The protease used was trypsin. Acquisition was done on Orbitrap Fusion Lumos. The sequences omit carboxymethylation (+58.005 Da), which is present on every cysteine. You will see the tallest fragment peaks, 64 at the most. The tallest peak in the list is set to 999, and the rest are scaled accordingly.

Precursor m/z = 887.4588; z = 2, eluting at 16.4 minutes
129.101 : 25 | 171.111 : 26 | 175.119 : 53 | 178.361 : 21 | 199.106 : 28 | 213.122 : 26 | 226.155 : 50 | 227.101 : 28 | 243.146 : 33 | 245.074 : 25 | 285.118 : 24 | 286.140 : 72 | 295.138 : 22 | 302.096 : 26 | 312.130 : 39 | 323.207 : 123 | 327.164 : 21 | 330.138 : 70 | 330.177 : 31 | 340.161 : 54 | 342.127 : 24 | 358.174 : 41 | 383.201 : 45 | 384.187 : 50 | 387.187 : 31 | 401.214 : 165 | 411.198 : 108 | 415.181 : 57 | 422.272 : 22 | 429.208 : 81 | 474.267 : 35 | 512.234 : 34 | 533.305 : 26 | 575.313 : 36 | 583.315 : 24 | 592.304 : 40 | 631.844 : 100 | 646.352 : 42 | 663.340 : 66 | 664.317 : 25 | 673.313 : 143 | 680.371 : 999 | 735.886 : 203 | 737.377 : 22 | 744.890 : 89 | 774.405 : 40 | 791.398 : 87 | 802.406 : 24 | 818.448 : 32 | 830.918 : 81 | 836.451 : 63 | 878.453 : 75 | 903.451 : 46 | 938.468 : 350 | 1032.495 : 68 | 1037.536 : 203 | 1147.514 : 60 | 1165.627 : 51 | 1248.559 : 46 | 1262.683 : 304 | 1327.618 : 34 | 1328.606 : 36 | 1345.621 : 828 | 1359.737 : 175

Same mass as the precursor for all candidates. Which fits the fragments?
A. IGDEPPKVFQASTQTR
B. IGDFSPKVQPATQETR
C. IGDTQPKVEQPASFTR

A, peptide IGDEPPKVFQASTQTR.

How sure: 99%
Ions assigned:
171.111,b2
175.119,y1
199.106,int(EP-CO)
226.155,int(PK)
227.101,int(EP)
245.074,int(DE)
286.140,b3
302.096,int(GDE)
323.207,int(PPK)
342.127,int(DEP)
387.187,a4
415.181,b4
422.272,int(PPKV)
512.234,b5
583.315,y10²⁺
592.304,y5
631.844,y11²⁺
663.340,y6
680.371,y12²⁺
735.886,y13-H2O²⁺
737.377,b7
744.890,y13²⁺
791.398,y7
802.406,y14²⁺
830.918,y15²⁺
836.451,b8
878.453,precursor-H2O²⁺
938.468,y8
1037.536,y9
1165.627,y10
1262.683,y11
1359.737,y12